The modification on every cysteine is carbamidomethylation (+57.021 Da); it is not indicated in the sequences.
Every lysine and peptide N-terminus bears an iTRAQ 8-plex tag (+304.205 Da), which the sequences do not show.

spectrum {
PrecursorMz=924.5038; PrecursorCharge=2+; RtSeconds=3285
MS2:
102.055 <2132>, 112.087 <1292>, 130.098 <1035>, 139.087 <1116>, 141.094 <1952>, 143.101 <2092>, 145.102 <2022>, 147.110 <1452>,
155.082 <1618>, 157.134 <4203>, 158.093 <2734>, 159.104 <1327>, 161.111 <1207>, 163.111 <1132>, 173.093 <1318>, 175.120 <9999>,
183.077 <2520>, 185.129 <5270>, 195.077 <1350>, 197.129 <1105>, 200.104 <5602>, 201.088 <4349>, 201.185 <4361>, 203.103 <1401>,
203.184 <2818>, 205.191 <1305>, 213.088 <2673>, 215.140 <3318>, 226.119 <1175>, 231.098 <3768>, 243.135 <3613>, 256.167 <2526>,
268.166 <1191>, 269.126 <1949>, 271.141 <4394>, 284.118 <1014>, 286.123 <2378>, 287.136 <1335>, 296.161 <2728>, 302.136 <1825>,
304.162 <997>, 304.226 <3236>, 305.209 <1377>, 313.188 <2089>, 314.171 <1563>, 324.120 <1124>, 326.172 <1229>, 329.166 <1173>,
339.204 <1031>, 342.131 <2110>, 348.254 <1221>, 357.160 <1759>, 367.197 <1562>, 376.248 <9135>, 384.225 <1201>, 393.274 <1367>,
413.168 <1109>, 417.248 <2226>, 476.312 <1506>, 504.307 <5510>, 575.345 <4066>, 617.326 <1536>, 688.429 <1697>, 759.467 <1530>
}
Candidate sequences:
* AQALAIETEAELER | 0.99
Mods: only the fixed ones
Molecular formula: C72[13C]7H134N21[15N]O28
Calculated mass: 1846.9943 Da
Precursor mass error: -0.7 ppm
Backbone bonds with an ion: 9 of 13
Protein match: Major vault protein (Mvp, Q62667)
Measured neutral mass: 1846.993 Da
Residues whose order the peaks leave open: I6-E9, A10-E11
Peak annotations: 175.120: y_1+; 376.248: b_1+; 504.307: b_2+; 575.345: b_3+; 158.093: y_1-NH3+; 296.161: internal-AIE-H2O; 256.167: internal-ALA; 417.248: y_3+; 102.055: imm E; 313.188: internal-QAL; 302.136: internal-TEA; 688.429: b_4+; 314.171: internal-AIE; 617.326: y_5+; 759.467: b_5+; 476.312: a_2+; 305.209: tag ion; 287.136: y_2-NH3+; 112.087: imm R-NH3; 348.254: a_1+; 384.225: internal-QALA; 304.162: y_2+

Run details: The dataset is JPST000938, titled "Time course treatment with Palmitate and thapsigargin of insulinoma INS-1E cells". Species: Rattus rattus. Conditions of this sample: material: INS-1E insulinoma cells; strain: INS-1E. Proteolysis was carried out with trypsin. MS/MS on LTQ Orbitrap Velos, fragmentation by HCD.